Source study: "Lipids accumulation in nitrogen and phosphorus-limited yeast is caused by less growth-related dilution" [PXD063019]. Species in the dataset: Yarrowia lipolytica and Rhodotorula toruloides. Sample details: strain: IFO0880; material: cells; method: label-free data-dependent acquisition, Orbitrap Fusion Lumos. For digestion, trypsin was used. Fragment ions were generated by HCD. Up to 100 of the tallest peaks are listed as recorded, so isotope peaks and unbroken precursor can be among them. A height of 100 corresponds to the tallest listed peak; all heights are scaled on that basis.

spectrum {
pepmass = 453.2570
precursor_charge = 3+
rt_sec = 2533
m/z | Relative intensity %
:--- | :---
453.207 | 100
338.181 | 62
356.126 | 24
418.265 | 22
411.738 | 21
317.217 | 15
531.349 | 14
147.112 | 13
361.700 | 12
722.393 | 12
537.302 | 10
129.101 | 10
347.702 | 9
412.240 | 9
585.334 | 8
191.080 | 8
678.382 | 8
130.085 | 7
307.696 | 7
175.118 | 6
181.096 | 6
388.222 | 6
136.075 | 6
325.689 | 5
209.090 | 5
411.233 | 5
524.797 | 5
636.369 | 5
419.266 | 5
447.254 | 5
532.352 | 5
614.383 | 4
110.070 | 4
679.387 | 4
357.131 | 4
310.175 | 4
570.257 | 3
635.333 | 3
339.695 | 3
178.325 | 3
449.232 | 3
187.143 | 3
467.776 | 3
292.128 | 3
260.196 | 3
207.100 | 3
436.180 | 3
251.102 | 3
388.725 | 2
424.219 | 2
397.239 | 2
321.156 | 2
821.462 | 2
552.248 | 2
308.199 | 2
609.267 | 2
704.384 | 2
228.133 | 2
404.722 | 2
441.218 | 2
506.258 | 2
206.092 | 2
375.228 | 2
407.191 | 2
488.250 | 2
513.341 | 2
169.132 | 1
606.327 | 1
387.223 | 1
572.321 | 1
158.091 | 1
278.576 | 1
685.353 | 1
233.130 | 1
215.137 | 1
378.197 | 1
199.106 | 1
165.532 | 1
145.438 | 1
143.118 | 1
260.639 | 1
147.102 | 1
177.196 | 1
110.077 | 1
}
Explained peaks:
m/z 147.112: y1+
m/z 310.175: y2+
m/z 424.219: y3+
m/z 537.302: y4+
m/z 636.369: y5+
m/z 572.321: y9++
m/z 215.137: b2+
m/z 585.334: b5+
m/z 722.393: b6+
m/z 361.700: b6++
m/z 821.462: b7+
m/z 411.233: b7++
m/z 467.776: b8++
m/z 524.797: b9++
m/z 606.327: b10++
m/z 129.101: y1-H2O+
m/z 130.085: y1-NH3+
m/z 407.191: y3-NH3+
m/z 260.639: y4-NH3++
m/z 704.384: b6-H2O+
m/z 187.143: a2+
m/z 447.254: precursor-H2O+++
m/z 110.070: H immonium
m/z 136.075: Y immonium
Possible sequences: {"TLRVDHVLNYK": 0.99}
Precursor error: -1.6 ppm
Bonds covered: 7 of 10